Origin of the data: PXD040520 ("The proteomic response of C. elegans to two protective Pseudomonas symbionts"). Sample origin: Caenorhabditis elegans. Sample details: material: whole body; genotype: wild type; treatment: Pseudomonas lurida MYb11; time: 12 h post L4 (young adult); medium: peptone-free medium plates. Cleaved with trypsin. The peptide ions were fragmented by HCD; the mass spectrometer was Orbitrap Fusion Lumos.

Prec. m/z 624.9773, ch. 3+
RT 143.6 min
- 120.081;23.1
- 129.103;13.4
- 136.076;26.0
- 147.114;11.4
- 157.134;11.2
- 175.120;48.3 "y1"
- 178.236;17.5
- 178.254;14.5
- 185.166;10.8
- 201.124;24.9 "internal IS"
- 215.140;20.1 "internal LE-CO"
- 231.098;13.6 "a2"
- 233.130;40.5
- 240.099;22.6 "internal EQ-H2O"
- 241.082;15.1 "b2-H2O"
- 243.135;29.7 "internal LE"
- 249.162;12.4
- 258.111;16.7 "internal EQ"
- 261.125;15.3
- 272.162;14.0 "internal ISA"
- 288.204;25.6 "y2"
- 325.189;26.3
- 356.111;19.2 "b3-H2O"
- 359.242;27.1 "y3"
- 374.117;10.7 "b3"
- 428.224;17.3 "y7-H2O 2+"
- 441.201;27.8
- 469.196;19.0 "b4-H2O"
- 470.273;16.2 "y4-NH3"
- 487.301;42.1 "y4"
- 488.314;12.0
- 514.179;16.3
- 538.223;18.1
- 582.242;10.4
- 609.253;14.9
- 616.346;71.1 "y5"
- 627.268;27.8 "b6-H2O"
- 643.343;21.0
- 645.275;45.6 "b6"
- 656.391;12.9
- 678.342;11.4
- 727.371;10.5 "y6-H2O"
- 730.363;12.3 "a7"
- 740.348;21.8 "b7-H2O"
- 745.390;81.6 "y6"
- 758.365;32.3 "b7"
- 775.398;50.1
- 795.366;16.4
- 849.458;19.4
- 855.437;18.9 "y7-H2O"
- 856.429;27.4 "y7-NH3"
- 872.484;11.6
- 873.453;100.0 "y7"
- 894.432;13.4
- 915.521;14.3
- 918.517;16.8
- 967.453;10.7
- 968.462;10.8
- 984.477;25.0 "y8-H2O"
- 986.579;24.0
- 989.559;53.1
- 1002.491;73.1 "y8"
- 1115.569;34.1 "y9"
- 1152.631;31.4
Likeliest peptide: EEDISAILEQEEQAIR (secure)
Mods: none | Monoisotopic mass: 1871.9113 Da | Backbone bonds with an ion: 11 of 15 | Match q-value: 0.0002 | Source protein: T-complex protein 1 subunit gamma (cct-3, Q9N4J8) | Taxon: Caenorhabditis elegans | Measured neutral mass: 1871.910 Da | Order not fixed by the main ion series: E1-D3, I4-A6